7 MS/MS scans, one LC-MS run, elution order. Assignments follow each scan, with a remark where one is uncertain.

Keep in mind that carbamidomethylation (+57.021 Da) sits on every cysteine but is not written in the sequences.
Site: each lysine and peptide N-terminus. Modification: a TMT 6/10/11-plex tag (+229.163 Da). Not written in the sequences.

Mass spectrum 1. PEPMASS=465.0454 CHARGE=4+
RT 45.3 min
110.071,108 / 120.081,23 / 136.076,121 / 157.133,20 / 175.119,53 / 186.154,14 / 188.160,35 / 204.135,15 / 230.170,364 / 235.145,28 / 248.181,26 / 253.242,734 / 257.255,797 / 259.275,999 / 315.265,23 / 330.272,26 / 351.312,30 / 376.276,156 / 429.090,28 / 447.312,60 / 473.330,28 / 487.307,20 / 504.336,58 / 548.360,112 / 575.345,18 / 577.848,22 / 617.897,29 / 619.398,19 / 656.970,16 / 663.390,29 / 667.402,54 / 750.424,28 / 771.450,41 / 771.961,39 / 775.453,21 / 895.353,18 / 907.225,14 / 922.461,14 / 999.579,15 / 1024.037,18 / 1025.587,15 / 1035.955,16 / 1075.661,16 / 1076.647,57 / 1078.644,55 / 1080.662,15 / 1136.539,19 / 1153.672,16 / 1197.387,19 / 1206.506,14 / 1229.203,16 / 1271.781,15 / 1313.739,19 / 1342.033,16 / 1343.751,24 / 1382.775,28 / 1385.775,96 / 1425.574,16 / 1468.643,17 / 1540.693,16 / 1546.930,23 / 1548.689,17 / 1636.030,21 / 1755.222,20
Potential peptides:
1. KKYSDTAK (highly likely)
Error: -1.0 ppm
From protein: E2 ubiquitin-conjugating enzyme (MGAL_10B080381, A0A8B6FZB1)
Peak identities:
mz,ion
230.170,whole tag
376.276,y(1)
136.076,immonium Y
548.360,y(3)
447.312,y(2)
663.390,y(4)
750.424,y(5)

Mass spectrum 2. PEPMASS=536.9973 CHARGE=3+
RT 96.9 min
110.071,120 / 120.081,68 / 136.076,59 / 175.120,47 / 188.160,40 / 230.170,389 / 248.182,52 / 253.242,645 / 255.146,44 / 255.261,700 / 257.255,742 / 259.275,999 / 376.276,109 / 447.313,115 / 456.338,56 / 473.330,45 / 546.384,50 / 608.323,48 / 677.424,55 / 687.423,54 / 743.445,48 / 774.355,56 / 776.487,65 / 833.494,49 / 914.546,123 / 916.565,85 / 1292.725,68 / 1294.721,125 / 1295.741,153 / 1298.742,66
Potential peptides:
1. MKDVMVAK (highly likely)
Error: -0.7 ppm
Peak identities:
mz,ion
230.170,whole tag
914.546,b(4)-H2O
447.313,y(2)
376.276,y(1)
776.487,y(5)
677.424,y(4)
546.384,y(3)
833.494,b(3)

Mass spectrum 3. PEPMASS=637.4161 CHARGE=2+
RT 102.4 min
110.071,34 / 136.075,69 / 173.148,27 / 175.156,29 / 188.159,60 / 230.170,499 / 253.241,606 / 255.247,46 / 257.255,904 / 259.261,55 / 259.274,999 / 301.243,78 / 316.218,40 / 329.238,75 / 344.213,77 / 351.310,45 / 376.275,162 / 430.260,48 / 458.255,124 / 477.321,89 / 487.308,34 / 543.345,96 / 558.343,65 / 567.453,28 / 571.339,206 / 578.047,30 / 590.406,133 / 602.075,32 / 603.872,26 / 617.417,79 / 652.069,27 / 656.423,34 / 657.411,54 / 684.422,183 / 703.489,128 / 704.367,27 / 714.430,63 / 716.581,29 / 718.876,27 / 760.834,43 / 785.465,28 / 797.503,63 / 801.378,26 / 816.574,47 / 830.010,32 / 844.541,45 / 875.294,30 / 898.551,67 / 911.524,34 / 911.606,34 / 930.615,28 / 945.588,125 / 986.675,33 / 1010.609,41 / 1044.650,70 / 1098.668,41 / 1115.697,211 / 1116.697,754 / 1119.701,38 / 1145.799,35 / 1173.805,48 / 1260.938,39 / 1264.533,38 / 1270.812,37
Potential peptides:
1. NNIILTK (highly likely)
Error: +0.4 ppm
Peak identities:
mz,ion
230.170,whole tag
571.339,b(3)
684.422,b(4)
376.275,y(1)
590.406,y(3)
703.489,y(4)
458.255,b(2)
543.345,a(3)
477.321,y(2)
344.213,b(1)
898.551,b(6)
797.503,b(5)
430.260,a(2)
816.574,y(5)
316.218,a(1)
656.423,a(4)
930.615,y(6)

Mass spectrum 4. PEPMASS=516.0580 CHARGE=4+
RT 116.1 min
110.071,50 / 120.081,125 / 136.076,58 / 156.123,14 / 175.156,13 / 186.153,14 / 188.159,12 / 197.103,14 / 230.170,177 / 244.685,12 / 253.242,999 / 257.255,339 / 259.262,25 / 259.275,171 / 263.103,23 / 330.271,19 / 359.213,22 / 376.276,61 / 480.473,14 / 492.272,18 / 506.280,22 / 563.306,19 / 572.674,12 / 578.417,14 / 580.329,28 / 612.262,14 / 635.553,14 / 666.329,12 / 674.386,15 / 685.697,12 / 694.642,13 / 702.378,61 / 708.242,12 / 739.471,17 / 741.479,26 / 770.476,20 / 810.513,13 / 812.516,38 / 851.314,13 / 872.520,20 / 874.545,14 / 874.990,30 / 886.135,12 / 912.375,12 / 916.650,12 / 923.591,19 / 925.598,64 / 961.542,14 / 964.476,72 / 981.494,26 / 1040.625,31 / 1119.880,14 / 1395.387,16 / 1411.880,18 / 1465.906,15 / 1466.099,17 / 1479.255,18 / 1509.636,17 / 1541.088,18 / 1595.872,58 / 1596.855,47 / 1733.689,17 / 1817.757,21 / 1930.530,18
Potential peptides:
1. EFGRFDLAYKK (more likely than not)
Peak identities:
mz,ion
230.170,whole tag
120.081,immonium F
964.476,b(6)-NH3
702.378,b(4)-NH3
376.276,y(1)
136.076,immonium Y
981.494,b(6)
359.213,b(1)
506.280,b(2)
563.306,b(3)

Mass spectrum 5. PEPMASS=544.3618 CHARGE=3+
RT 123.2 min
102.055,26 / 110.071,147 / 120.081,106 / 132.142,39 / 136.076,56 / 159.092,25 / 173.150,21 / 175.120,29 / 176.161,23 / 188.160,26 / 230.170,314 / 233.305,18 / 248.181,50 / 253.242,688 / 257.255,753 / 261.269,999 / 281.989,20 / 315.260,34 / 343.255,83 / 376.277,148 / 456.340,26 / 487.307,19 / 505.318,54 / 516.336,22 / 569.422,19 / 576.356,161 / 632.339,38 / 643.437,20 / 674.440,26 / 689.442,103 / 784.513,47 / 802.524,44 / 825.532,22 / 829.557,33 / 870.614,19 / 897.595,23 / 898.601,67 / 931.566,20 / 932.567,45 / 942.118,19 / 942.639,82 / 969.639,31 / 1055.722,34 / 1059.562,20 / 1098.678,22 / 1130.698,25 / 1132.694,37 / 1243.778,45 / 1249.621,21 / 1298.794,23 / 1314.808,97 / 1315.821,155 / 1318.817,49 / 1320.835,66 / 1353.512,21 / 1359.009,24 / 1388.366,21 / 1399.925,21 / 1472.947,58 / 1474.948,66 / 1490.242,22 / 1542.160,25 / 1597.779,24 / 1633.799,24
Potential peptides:
1. LKELIAEK (almost certain)
Error: -0.1 ppm
From protein: Thioredoxin (MGAL_10B075704, A0A8B6HLR6)
Peak identities:
mz,ion
230.170,whole tag
576.356,y(3)
376.277,y(1)
689.442,y(4)
343.255,b(1)
942.639,b(4)
505.318,y(2)
784.513,y(5)-H2O
802.524,y(5)
1055.722,b(5)
315.260,a(1)
829.557,b(3)
102.055,immonium E
931.566,y(6)
487.307,y(2)-H2O

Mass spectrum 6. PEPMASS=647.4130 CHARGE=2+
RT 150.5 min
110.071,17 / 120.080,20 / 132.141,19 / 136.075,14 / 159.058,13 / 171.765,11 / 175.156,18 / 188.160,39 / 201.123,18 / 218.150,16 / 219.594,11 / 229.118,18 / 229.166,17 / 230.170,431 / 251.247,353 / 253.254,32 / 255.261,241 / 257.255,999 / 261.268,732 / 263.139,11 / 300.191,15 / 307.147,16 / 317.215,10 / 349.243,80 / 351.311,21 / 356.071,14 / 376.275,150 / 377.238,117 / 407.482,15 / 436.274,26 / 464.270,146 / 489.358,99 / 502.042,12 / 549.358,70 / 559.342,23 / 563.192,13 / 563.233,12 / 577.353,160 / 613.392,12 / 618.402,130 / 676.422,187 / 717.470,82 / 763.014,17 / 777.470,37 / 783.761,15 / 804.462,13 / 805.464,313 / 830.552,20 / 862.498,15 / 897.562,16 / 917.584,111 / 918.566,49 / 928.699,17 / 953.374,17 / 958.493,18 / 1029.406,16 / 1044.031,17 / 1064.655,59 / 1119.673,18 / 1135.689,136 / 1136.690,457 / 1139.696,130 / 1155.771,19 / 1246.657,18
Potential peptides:
1. FSLDILK (less likely)
2. FSLDLIK (less likely)
3. FSIDLIK (less likely)
Leucine and isoleucine cannot be told apart here.
Peak identities, taking the likeliest candidate:
mz,ion
230.170,whole tag
805.464,b(5)
577.353,b(3)
376.275,y(1)
464.270,b(2)
377.238,b(1)
917.584,y(6)
489.358,y(2)
717.470,y(4)
349.243,a(1)
549.358,a(3)
777.470,a(5)
436.274,a(2)
559.342,b(3)-H2O
830.552,y(5)
120.080,immonium F

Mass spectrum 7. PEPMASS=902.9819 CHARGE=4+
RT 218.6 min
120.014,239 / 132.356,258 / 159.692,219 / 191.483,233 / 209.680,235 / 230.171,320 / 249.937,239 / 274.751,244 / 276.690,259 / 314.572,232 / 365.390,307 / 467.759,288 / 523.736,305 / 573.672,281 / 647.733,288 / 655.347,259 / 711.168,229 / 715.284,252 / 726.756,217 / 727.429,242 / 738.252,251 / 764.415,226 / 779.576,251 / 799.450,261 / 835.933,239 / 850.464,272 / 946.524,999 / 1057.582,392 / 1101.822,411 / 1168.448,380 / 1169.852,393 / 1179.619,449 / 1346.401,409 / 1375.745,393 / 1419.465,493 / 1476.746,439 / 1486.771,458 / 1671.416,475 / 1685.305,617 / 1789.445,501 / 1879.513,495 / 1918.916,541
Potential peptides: no reliable match

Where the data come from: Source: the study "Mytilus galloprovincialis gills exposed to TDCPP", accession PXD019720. In terms of species, the sample is from Mytilus galloprovincialis. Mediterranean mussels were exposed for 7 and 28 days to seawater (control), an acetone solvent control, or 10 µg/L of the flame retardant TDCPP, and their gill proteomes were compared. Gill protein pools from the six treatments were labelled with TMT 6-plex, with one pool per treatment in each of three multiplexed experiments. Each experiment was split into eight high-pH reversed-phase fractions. Cleavage enzyme: trypsin. Acquisition was done on LTQ Orbitrap Elite.